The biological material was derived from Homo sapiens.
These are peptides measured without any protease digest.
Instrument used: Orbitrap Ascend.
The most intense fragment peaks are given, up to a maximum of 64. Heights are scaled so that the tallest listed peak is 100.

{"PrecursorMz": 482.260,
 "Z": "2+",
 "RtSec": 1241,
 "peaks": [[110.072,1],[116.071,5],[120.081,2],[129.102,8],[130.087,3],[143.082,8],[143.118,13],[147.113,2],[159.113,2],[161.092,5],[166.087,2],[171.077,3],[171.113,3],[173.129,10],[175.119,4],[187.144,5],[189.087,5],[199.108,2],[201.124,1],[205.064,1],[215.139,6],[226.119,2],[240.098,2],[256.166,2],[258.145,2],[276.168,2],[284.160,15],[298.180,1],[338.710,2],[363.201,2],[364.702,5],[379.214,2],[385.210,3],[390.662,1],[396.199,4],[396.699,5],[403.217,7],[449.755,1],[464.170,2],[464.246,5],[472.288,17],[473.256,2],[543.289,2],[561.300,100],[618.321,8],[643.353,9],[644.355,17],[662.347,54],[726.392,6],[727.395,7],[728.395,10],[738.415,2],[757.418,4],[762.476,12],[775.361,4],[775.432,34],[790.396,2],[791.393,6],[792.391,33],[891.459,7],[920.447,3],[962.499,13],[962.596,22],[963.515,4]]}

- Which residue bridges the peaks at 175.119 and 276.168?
  Measured gap 101.049 versus residue mass 101.048: a match to threonine (T).

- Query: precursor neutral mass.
  962.505 Da, found by subtracting 1.00728 from the m/z and multiplying the difference by 2.

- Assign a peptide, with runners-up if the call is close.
  STITPTSTR
Confidence: 0.99
Could also be: none found

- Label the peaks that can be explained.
  y1 175.119; y2 276.168; y3 363.201; y4 464.246; y5 561.300; y6 662.347; y7 775.432; b2 189.087; b4 403.217; y5-H2O 543.289; y7-H2O 757.418; y7-H2O^2 379.214; b2-H2O 171.077; b3-H2O 284.160; b4-H2O 385.210; a2 161.092; precursor-H2O^2 473.256; precursor 963.515; internal TP-CO 171.113; internal TI-CO 187.144; internal TP 199.108; internal TI 215.139

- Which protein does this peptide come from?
  Prolow-density lipoprotein receptor-related protein 1 (LRP1, Q07954), residues 220 to 228.

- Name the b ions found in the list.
  b2 and b4.

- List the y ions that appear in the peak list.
  y1, y2, y3, y4, y5, y6 and y7.

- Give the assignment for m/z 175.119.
  The signal at m/z 175.119 is annotated y1: the last residue (R), charge 1+.